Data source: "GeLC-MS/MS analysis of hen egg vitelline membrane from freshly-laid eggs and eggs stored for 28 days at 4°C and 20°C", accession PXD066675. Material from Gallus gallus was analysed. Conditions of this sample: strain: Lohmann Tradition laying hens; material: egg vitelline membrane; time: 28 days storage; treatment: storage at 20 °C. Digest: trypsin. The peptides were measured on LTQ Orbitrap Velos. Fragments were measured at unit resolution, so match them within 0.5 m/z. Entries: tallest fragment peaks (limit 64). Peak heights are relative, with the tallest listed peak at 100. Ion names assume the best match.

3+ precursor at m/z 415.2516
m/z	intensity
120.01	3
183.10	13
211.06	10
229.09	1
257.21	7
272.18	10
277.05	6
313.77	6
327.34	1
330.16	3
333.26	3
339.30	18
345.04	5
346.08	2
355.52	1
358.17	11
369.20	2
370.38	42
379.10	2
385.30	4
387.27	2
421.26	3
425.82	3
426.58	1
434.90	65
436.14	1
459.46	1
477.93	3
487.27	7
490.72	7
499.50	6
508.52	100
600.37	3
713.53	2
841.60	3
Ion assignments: 272.18 -> y2 | 385.30 -> y3 | 257.21 -> y4^2+ | 313.77 -> y5^2+ | 370.38 -> y6^2+ | 434.90 -> y7^2+ | 508.52 -> y8^2+ | 339.30 -> y8^3+ | 229.09 -> b2 | 425.82 -> y7-18^2+ | 499.50 -> y8-18^2+ | 211.06 -> b2-18 | 358.17 -> b3-18 | 600.37 -> b5-18 | 421.26 -> b7-18^2+ | 477.93 -> b8-18^2+ | 120.01 -> F immonium
Candidate sequences:
  EVFELLKIPR	0.99
Chemical formula: C59H98N14O15; Precursor error: -0.5 ppm; Matched intensity: 82%; Bond coverage: 7 of 9; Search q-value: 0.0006; Precursor neutral mass: 1242.733 Da; Stretches of unproven order: E1-V2, P9-R10